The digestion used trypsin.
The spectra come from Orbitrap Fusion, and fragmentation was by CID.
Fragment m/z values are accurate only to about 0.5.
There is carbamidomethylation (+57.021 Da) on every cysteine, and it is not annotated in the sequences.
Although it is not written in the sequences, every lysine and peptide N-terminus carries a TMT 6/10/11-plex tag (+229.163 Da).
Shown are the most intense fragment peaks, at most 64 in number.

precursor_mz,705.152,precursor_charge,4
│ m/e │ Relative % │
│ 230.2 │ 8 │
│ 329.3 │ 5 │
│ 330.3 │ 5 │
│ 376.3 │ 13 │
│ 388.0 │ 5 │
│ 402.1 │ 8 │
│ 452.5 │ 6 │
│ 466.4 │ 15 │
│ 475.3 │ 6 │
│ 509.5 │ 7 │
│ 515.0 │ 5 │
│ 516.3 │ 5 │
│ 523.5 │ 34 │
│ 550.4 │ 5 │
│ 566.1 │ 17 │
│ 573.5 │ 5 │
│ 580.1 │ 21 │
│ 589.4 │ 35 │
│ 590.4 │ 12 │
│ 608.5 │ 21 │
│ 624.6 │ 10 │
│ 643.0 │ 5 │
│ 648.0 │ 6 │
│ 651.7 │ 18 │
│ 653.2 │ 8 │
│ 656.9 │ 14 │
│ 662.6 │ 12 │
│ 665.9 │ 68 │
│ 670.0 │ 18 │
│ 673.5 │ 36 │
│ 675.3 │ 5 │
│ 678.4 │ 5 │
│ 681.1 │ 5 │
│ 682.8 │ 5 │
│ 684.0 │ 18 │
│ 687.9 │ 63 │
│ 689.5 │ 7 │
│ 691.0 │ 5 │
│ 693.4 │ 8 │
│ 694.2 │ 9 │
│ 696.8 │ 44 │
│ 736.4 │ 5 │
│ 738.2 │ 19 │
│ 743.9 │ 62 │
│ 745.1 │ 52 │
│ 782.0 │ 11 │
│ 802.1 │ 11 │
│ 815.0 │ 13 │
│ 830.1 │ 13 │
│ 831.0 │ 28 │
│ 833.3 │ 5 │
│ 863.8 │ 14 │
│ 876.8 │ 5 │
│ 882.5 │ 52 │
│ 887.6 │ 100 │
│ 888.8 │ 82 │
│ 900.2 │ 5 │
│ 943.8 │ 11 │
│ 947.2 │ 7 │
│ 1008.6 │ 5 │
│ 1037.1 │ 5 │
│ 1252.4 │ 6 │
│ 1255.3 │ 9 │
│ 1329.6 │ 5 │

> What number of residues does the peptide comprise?
The peptide is 17 residues long.

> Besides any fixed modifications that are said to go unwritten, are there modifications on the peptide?
No modifications to list.

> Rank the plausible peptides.
KSQENLGNPSKNEDNVK
Confidence: confident, 99%
Runners-up: none

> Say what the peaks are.
376.3: y1
402.1: b3++
466.4: b4++
475.3: y2
523.5: b5++
580.1: b6++
589.4: y3
590.4: y3 M+1
608.5: b7++
624.6: b11+++
662.6: b12+++
665.9: b8++
696.8: y8++
743.9: b14+++
782.0: b15+++
802.1: y10++
815.0: b16+++
833.3: y5
943.8: y13++
1008.6: y14++
1329.6: b8